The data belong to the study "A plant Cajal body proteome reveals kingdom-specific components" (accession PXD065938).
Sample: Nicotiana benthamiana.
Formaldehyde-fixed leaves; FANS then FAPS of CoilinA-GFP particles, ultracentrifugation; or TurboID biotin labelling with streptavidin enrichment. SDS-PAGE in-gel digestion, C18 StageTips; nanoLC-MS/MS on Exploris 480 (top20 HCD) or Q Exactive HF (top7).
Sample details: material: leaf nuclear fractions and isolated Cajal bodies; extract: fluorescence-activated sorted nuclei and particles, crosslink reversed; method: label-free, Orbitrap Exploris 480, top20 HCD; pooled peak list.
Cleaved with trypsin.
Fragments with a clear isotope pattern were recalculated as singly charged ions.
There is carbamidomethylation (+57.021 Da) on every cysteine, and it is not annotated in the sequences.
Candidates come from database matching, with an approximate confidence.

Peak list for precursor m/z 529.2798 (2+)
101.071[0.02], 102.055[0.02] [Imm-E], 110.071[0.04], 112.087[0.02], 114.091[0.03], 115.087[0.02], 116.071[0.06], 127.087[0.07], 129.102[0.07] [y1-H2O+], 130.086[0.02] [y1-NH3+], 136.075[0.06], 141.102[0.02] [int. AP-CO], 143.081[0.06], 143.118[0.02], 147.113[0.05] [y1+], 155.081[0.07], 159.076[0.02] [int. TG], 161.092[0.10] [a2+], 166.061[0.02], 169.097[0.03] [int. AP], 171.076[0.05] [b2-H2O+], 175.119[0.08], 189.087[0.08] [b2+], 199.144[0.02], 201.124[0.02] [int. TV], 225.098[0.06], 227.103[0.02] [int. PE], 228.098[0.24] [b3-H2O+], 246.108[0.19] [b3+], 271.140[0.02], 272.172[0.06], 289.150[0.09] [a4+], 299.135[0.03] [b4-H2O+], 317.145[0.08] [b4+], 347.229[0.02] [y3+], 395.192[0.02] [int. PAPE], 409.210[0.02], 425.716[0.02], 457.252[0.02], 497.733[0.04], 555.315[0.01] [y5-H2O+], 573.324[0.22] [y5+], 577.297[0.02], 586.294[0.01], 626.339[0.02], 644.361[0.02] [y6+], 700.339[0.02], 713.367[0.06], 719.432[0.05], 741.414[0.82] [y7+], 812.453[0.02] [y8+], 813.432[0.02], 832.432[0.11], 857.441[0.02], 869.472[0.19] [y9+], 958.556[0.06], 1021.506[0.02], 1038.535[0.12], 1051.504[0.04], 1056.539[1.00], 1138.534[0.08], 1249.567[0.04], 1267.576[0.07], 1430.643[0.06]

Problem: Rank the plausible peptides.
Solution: STGAPAPETVK [high, 99%]

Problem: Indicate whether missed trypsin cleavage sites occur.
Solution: Zero missed sites.

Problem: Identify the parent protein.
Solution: Uncharacterized protein LOC104224625 (LOC104224625, A0A1U7WBJ9, Nicotiana sylvestris), residues 92 to 102; the same sequence is also encoded elsewhere (other genes: 1).

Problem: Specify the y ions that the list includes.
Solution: y1, y3, y5, y6, y7, y8 and y9.